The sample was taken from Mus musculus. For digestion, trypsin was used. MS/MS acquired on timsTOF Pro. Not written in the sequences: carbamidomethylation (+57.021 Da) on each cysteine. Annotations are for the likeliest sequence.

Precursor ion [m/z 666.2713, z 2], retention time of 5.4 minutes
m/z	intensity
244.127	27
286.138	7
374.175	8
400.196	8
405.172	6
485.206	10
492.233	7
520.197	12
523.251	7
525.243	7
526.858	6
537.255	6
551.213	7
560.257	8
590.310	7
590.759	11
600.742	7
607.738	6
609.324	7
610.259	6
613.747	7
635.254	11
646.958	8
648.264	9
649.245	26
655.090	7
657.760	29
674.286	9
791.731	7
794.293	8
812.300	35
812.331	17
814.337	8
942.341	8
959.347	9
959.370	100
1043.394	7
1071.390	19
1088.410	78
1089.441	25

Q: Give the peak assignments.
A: {"b2": 244.127, "y3": 405.172, "y4": 520.197, "y5": 649.245, "precursor-NH3^2+": 657.760, "y6-H2O": 794.293, "y6": 812.300, "b6": 812.331, "y7-NH3": 942.341, "y7": 959.370, "y8-NH3": 1071.390, "y8": 1088.410}

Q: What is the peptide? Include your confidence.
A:
1. DKEFYEDDDR - firm

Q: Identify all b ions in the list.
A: b2 and b6.

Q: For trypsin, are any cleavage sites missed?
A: The sequence shows 1: after K2.

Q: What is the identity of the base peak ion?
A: m/z 959.370 is due to y7, that is, the last 7 residues (FYEDDDR), charge 1+.